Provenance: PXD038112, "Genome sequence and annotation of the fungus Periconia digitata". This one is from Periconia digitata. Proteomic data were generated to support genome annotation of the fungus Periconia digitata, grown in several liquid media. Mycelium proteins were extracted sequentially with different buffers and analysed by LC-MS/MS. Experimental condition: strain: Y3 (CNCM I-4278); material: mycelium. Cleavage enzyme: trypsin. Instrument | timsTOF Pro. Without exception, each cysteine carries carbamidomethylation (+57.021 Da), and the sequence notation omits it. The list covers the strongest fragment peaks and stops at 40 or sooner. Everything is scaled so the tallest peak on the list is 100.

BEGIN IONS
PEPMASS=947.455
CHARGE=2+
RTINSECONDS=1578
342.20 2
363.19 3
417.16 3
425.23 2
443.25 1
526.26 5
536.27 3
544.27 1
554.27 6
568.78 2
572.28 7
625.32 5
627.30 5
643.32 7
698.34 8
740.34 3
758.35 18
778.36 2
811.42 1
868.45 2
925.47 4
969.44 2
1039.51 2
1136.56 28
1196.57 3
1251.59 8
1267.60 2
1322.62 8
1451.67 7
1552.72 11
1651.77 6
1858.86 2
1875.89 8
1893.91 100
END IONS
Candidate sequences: {"ELVTEADPNGGIATYSTR": "99%"}
Elemental formula: C80H128N22O31
Monoisotopic mass: 1892.9116 Da
Explained intensity: 94%
Backbone bonds with an ion: 14 of 17
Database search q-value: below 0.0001
Protein match: Cyanide hydratase (PDIGIT_LOCUS6106, A0A9W4UBP4)
Taxon: Periconia digitata
Observed mass: 1892.895 Da
Residues whose order the peaks leave open: E1-L2, S16-R18
Fragment assignments: b3 342.20 | y3 363.19 | int. TEAD 417.16 | b4-H2O 425.23 | b4 443.25 | y4 526.26 | b5-H2O 554.27 | y11++ 568.78 | b5 572.28 | b6-H2O 625.32 | y5 627.30 | b6 643.32 | y6 698.34 | b7-H2O 740.34 | b7 758.35 | y7 811.42 | y8 868.45 | y9 925.47 | b9 969.44 | y10 1039.51 | y11 1136.56 | b12 1196.57 | y12 1251.59 | b13 1267.60 | y13 1322.62 | y14 1451.67 | y15 1552.72 | y16 1651.77 | precursor 1893.91